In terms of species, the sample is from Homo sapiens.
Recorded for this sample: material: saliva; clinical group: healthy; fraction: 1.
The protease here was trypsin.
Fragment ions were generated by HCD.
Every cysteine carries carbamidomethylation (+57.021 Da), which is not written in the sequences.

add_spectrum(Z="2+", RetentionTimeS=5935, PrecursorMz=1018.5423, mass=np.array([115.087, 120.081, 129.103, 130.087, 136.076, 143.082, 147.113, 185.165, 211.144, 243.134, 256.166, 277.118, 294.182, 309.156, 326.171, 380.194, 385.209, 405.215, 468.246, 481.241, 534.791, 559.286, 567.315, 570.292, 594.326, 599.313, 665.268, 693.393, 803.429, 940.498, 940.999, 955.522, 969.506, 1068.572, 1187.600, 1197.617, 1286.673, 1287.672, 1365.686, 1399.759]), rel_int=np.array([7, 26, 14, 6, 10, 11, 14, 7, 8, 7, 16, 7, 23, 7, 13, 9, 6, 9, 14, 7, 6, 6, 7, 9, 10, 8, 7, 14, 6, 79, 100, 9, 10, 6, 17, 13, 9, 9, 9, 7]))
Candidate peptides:
  (+43.01)-IPPNATLVFEVELFEFK	highly likely
Modified residues: carbamylation on the N-terminus
Intensity explained: 63%
Measured neutral mass: 2035.070 Da
Stretches of unproven order: P2-T6, F9-L13, F14-E15
Fragment ions:
120.081 → Imm-F
129.103 → a(1)+
130.087 → y(1)-NH3+
147.113 → y(1)+
294.182 → y(2)+
309.156 → int(PPN)
380.194 → int(PPNA)
405.215 → y(3)-H2O+
481.241 → int(PPNAT)
570.292 → y(4)+
594.326 → int(PPNATL)
940.498 → y(16)++
940.999 → y(16)++ isotope
1187.600 → y(9)+
1286.673 → y(10)+
1287.672 → y(10)+ isotope
1399.759 → y(11)+